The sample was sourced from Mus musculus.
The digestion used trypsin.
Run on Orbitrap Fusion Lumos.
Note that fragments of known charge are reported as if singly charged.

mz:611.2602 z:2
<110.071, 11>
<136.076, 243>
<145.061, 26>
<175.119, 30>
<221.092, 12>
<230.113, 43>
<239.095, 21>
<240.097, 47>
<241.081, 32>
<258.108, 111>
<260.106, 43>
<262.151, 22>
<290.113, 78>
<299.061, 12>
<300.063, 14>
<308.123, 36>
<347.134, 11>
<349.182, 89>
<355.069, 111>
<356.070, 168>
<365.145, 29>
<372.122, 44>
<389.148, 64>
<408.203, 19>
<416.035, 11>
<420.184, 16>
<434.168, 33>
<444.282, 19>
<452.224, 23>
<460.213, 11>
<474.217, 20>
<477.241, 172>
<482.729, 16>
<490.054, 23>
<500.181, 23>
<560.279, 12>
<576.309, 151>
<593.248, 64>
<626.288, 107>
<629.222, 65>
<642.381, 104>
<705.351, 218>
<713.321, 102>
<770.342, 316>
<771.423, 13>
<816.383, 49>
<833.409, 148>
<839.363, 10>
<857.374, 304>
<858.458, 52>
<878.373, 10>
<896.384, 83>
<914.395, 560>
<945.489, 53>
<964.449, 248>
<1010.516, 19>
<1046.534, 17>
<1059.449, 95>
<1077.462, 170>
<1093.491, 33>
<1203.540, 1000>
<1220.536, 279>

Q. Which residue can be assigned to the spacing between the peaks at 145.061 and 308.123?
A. The distance between the peaks is 163.062, which fits the residue mass of tyrosine (Y), 163.063.

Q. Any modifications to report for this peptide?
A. No, there is none to report.

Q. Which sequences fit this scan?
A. GSYGSGSSSGGYR
Chance of being right: 0.99
Close rivals: none in contention

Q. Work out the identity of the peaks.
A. {"175.119": "y1", "452.224": "y4", "626.288": "y6", "713.321": "y7", "770.342": "y8", "857.374": "y9", "914.395": "y10", "1077.462": "y11", "145.061": "b2", "308.123": "b3", "365.145": "b4", "839.363": "y9-H2O", "420.184": "y9-H2O^2", "896.384": "y10-H2O", "1059.449": "y11-H2O", "290.113": "b3-H2O", "347.134": "b4-H2O", "434.168": "b5-H2O", "136.076": "imm Y"}

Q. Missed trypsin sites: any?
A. Zero.

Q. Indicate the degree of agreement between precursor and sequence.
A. Expected m/z 611.2602; deviation 0.0 ppm.

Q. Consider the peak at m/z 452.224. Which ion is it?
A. m/z 452.224: y4, the last 4 residues (GGYR), charge 1+.